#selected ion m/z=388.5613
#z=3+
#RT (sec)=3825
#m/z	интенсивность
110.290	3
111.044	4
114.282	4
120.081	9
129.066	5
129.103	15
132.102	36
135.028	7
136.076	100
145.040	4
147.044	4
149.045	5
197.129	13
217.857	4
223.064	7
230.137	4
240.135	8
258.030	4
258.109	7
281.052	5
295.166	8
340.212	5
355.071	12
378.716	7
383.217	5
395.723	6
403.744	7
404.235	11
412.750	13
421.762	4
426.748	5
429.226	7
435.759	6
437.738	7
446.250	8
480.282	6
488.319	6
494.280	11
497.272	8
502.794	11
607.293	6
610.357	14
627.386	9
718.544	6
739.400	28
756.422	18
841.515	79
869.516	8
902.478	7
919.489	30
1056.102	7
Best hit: KEKLQEIYL
Match confidence: firm
Close rivals: none close
Mods: none | Calculated monoisotopic mass: 1162.6598 Da | Mass error: +2.0 ppm | Backbone bonds with an ion: 4 of 8 | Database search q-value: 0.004 | Protein: Uncharacterized protein CXorf38 (CXorf38, Q8TB03) | Measured neutral mass: 1162.662 Da
Assignments:
y1: 132.102
y2: 295.166
b5: 627.386
b6: 756.422
b6++: 378.716
b7: 869.516
b2-H2O: 240.135
b5-NH3: 610.357
b6-NH3: 739.400
b7-NH3++: 426.748
a7: 841.515
Imm-Y: 136.076

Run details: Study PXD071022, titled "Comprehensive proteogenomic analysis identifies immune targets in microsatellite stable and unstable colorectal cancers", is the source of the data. Sample species: Homo sapiens. Conditions of this sample: material: primary tumor tissue (large intestine); clinical group: colorectal adenocarcinoma; extract: HLA class I peptides (W6/32 immunoprecipitation). No protease digestion was performed before the peptides were measured. Acquisition instrument: Orbitrap Ascend.